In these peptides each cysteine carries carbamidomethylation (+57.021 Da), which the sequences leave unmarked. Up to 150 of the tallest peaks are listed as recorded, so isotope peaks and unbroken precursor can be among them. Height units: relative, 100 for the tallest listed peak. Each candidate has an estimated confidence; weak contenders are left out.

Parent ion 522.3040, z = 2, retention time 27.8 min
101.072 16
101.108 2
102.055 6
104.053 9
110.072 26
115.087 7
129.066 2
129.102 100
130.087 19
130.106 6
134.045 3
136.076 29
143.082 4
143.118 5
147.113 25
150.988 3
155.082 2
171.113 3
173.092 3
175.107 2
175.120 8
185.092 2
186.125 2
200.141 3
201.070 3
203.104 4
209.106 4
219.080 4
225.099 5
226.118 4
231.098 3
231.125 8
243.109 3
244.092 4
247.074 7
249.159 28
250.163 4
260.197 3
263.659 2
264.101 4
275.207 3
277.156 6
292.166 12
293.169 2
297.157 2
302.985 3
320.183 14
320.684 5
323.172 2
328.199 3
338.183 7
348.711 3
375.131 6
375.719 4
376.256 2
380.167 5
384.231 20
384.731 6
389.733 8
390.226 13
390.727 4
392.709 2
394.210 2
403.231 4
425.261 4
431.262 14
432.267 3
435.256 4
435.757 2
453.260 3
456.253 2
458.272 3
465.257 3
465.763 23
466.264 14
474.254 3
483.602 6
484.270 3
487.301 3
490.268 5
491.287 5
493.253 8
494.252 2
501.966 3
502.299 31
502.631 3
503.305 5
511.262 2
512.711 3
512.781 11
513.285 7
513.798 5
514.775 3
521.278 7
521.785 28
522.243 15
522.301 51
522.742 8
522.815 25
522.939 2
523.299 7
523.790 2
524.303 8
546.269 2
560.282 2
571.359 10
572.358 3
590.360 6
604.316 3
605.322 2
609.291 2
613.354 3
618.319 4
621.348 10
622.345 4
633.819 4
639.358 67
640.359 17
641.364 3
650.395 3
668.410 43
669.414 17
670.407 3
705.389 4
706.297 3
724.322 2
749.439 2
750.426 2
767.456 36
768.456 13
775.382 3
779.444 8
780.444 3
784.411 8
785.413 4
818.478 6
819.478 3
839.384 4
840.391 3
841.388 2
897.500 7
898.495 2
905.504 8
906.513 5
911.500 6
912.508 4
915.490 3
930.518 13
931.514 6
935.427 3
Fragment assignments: 129.10 (y1-H2O) | 639.36 (y6) | 522.30 (parent^2+) | 767.46 (y7) | 502.30 (y5) | 136.08 (Y immonium) | 249.16 (a2) | 110.07 (H immonium) | 147.11 (y1) | 465.76 (y8^2+) | 384.23 (y7^2+) | 130.09 (y1-NH3) | 640.36 (y6 M+1) | 101.07 (internal-AG-CO) | 320.18 (y6^2+) | 466.26 (y8^2+ M+1) | 431.26 (y4) | 768.46 (y7 M+1) | 930.52 (y8) | 292.17 (internal-YK) | 784.41 (b7) | 524.30 (b4-H2O) | 897.50 (b8) | 384.73 (y7^2+ M+1) | 931.51 (y8 M+1) | 130.11 (y1-H2O M+1) | 277.16 (b2) | 380.17 (internal-HAGN) | 503.31 (y5 M+1) | 320.68 (y6^2+ M+1) | 250.16 (a2 M+1) | 785.41 (b7 M+1) | 375.72 (y7-NH3^2+) | 260.20 (y2) | 243.11 (internal-AGN) | 641.36 (y6 M+2) | 432.27 (y4 M+1) | 129.07 (internal-AG) | 750.43 (y7-NH3) | 392.71 (b7^2+) | 101.11 (K immonium) | 293.17 (internal-YK M+1)
Putative IDs:
  IYKHAGNIK (prob. 99%)
Formula: C48H78N14O12
Calculated monoisotopic mass: 1042.5924 Da
Precursor mass error: +1.0 ppm
Share of listed intensity explained: 54%
Bonds covered: 7 of 8
Protein match: N-alpha-acetyltransferase 15, NatA auxiliary subunit (NAA15, Q9BXJ9)
Taxon: Homo sapiens
Observed mass: 1042.593 Da
Residues the ladder does not order: G6-N7
Likely interfering peptide: HSIDKVTSR [z=2] - 175.12 (y1) | 225.10 (b2) | 338.18 (b3) | 590.36 (y5) | 705.39 (y6) | 818.48 (y7) | 905.50 (y8)

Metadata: Sample source (organism): Homo sapiens. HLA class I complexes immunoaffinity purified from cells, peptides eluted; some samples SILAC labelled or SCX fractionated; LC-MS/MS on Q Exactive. Conditions of this sample: strain: HCC1937; material: cells; extract: HLA class I bound peptides (immunoprecipitation); method: Q Exactive. These are HCD spectra.